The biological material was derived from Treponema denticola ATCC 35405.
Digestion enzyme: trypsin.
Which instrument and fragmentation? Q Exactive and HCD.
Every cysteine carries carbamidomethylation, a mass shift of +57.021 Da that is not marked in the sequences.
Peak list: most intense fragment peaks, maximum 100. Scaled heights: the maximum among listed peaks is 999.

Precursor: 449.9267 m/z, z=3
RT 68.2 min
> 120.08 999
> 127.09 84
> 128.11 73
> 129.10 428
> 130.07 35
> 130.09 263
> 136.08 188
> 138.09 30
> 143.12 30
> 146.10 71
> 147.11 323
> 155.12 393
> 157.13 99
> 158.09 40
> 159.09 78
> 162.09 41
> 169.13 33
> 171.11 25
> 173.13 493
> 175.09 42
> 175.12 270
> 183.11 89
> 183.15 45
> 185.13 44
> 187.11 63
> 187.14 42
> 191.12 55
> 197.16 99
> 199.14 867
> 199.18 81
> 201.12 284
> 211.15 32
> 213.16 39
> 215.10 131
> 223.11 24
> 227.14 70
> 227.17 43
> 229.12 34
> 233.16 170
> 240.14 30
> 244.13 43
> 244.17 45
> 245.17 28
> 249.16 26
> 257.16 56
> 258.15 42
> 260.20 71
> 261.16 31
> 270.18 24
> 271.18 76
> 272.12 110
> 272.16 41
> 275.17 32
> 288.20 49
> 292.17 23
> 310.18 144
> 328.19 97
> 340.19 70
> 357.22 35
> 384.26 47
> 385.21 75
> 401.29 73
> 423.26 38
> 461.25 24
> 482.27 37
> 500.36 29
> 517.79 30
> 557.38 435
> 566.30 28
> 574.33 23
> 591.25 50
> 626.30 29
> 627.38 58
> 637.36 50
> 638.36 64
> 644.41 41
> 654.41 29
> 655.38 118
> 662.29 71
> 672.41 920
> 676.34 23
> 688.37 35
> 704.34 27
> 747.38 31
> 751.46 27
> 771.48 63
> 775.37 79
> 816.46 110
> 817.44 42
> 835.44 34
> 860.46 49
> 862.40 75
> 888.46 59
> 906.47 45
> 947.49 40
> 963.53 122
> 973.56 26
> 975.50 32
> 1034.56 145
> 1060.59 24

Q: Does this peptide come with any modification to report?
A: No.

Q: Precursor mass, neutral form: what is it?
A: 1346.758 Da, where the mass equals 3 times (m/z − 1.00728).

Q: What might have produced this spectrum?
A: ISLAFGDRDILK
Assignment confidence: firm

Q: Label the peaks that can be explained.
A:
m/z 120.08: immonium F
m/z 173.13: a2
m/z 129.10: y1-H2O
m/z 147.11: y1
m/z 201.12: b2
m/z 130.09: y1-NH3
m/z 1034.56: y9
m/z 963.53: y8
m/z 816.46: y7
m/z 183.11: b2-H2O
m/z 260.20: y2
m/z 627.38: y5-NH3
m/z 860.46: b8
m/z 187.14: y3++
m/z 272.16: int SLA
m/z 644.41: y5
m/z 482.27: y8++
m/z 517.79: y9++
m/z 574.33: y10++

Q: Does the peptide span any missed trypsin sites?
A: 1 found, after R8.